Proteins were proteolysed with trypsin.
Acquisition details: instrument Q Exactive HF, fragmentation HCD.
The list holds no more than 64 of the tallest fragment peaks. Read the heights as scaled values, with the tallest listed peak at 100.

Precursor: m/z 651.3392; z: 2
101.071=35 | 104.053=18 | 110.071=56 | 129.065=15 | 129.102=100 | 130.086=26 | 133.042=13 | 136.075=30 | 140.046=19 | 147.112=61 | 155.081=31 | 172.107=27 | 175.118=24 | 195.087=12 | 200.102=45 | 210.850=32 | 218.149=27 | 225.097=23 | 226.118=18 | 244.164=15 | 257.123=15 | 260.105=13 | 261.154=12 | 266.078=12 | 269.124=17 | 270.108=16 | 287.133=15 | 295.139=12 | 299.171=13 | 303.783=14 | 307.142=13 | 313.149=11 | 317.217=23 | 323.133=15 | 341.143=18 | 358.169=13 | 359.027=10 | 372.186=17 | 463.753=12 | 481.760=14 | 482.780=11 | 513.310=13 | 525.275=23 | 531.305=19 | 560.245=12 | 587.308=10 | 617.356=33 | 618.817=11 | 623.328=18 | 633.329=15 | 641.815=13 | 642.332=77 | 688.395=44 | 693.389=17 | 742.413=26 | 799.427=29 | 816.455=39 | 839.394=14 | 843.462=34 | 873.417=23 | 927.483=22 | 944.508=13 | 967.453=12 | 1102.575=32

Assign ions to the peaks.
y1 = 147.112, y2 = 218.149, y3 = 317.217, y6 = 617.356, y7 = 688.395, y8 = 816.455, y9 = 944.508, y11 = 1102.575, y12 2+ = 587.308, b2 = 200.102, b3 = 287.133, b4 = 358.169, y1-H2O = 129.102, y1-NH3 = 130.086, y8-NH3 = 799.427, y9-NH3 = 927.483, y9-H2O 2+ = 463.753, b3-H2O = 269.124, b3-NH3 = 270.108, b4-NH3 = 341.143, b9-H2O = 839.394, b10-H2O = 967.453, a1 = 101.071, a2 = 172.107, parent-H2O 2+ = 642.332, internal QQ = 257.123, internal AQV = 299.171, internal QATA = 372.186

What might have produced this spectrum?
QASAQQATAQVAK (near certain)

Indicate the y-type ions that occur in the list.
y1, y2, y3, y6, y7, y8, y9, y11 and y12.

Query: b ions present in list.
b2, b3 and b4.